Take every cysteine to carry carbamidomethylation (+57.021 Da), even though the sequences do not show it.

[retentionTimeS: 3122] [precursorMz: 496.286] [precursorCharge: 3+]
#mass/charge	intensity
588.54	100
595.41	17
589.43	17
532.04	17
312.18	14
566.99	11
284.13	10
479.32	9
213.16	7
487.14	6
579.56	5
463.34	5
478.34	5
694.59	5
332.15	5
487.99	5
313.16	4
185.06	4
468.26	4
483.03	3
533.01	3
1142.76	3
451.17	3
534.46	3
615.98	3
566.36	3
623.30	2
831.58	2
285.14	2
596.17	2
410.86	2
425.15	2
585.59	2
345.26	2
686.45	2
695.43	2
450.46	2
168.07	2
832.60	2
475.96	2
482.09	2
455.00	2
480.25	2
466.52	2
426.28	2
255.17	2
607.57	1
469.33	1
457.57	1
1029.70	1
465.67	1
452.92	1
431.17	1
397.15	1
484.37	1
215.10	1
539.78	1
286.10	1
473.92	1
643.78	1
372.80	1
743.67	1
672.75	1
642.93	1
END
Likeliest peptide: [Delta:H(2)C(2)]-VWIYRGEVLPTK 0.75
Neutral mass: 1485.836 Da
Annotated peaks:
- a2, 284.13
- b2, 312.18
- b3, 425.15
- y9^2, 532.04
- y10-18^2, 579.56
- y10^2 or b4, 588.54
- b9, 1142.76

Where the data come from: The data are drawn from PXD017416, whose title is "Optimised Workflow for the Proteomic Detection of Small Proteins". The sample was prepared from Bacillus subtilis subsp. subtilis str. 168. Conditions of this sample: strain: 168 trp+; material: cells (intracellular proteins); extract: Lys-C digest; method: LTQ Orbitrap Elite, CID. Fragmented by CID. Fragment masses are of low resolution, good to about 0.5 m/z.